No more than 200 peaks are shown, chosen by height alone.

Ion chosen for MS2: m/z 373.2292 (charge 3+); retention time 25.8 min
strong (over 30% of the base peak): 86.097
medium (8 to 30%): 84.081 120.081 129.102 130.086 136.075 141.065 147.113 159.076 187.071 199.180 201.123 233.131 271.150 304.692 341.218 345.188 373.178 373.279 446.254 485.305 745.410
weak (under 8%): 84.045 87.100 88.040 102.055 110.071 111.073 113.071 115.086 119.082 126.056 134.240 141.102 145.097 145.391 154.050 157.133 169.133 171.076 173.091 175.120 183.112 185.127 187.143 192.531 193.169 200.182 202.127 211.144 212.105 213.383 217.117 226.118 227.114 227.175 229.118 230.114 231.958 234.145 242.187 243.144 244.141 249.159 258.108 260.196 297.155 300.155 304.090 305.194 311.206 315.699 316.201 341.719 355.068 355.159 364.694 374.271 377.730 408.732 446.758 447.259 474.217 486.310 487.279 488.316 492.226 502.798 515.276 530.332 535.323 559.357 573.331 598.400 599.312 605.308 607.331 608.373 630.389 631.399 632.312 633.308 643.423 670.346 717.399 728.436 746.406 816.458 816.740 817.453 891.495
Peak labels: 147.113 -> y1, 260.196 -> y2, 485.305 -> y4, 728.436 -> y6, 891.495 -> y7, 446.254 -> y7^2, 502.798 -> y8^2, 227.175 -> b2, 129.102 -> y1-18, 130.086 -> y1-17, 242.187 -> y2-18, 199.180 -> a2, 84.045 -> imm(Q-17), 84.081 -> imm(K-17), 86.097 -> imm(L/I), 136.075 -> imm(Y), 87.100 -> imm(L/I)+i, 200.182 -> a2+i, 446.758 -> y7^2+i, 447.259 -> y7^2+2i, 486.310 -> y4+i
Peptide call: IIYSRPQLK, probability 0.99
Chemical formula: C52H88N14O13 | Mass error: +0.2 ppm | Explained intensity: 42% | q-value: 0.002 | Residues the ladder does not order: S4-R5, P6-Q7
Probably mixed in: ADIADAANKVK/3 at m/z 372.54, with 187.071 -> b2, 300.155 -> b3, 488.316 -> y4, 559.357 -> y5, 630.389 -> y6, 816.458 -> y8

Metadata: The biological source of the sample is Maribacter sp. MAR_2009_72. Sample conditions: strain: MAR_2009_72 (DSM 29384); material: cells; medium: HaHa_100V with 0.3 g/L casamino acids; treatment: galactose; dose: 2 g/L; time: harvest at OD600 0.25. The peptides come from proteins digested with trypsin. Instrument: Q Exactive HF, HCD.